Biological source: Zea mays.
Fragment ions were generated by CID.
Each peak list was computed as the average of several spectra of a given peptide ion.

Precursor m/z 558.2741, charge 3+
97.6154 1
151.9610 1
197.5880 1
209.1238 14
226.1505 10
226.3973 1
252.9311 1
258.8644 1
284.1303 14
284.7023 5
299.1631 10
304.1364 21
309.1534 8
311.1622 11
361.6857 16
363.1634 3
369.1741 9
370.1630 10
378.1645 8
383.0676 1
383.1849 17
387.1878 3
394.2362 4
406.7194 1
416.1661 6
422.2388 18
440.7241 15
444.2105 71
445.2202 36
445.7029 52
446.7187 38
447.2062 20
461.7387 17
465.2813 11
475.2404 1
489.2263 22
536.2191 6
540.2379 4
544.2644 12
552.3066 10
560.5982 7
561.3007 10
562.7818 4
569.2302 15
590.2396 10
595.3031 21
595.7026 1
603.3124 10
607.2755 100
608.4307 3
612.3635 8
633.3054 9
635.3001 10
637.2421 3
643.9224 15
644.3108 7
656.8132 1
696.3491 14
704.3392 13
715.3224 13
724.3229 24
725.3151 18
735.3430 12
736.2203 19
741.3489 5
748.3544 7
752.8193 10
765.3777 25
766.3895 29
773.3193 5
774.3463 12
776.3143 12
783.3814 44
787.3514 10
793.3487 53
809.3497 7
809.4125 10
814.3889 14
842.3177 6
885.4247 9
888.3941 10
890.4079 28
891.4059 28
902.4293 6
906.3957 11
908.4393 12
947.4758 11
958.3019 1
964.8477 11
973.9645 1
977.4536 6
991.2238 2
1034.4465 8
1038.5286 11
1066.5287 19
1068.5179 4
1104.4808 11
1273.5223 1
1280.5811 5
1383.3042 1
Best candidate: [Acetyl]-AKPAAASGSPWYGPDR (98%)
Modifications: acetylation on the N-terminus
Formula: C75H109N21O23
Theoretical neutral mass: 1671.8005 Da
Share of listed intensity explained: 52%
Protein's organism: Zea mays
Residues whose order the peaks leave open: A1-A6, P14-R16
Fragment matches: [(387.19, "y3"), (444.21, "y4"), (607.28, "y5"), (304.14, "y5²⁺"), (793.35, "y6"), (890.41, "y7"), (445.70, "y7²⁺"), (977.45, "y8"), (489.23, "y8²⁺"), (1034.45, "y9"), (552.31, "b6"), (696.35, "b8"), (783.38, "b9"), (440.72, "b10²⁺"), (1066.53, "b11"), (369.17, "y3-H2O"), (370.16, "y3-NH3"), (590.24, "y5-NH3"), (776.31, "y6-NH3"), (1104.48, "y10-NH3"), (311.16, "b7-H2O²⁺"), (765.38, "b9-H2O"), (383.18, "b9-H2O²⁺"), (635.30, "b13-NH3²⁺"), (741.35, "b15-NH3²⁺"), (1038.53, "a11"), (226.15, "internal KP"), (284.13, "internal PW"), (445.22, "y4 M+1"), (891.41, "y7 M+1")]